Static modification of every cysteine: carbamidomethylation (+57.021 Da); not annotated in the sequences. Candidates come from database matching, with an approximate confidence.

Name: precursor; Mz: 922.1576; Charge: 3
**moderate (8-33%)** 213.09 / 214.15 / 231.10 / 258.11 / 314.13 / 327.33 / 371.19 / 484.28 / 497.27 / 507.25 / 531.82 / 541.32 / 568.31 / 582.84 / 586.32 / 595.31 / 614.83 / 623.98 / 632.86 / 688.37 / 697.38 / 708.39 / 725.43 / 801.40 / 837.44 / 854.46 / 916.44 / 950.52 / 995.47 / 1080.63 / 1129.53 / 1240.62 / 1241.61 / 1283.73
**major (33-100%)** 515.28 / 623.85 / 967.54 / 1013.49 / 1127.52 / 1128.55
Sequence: QIEQLLELLTTEILNPDSQAPN[+0.9840]GVK (prob. 90%)
PTMs: deamidation on N22
Share of listed intensity explained: 70%
Matched peaks:
515.28  y5
586.32  y6
801.40  y8
916.44  y9
1013.49  y10
507.25  y10^2
1127.52  y11
1240.62  y12
371.19  b3
725.43  b6
854.46  b7
967.54  b8
1080.63  b9
995.47  y10-H2O
595.31  b5-NH3
708.39  b6-NH3
837.44  b7-NH3
950.52  b8-NH3
214.15  a2
213.09  int PD
231.10  int TE
258.11  int EQ
484.28  int IEQL
1241.61  y12+i

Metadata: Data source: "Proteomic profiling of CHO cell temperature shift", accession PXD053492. The origin of the sample is Cricetulus griseus. Experimental condition: strain: CHO-K1 (monoclonal antibody producing); material: cells; medium: SFM-II; treatment: 37 °C (no shift). Enzyme: trypsin. Run on Orbitrap Eclipse, fragmented with HCD.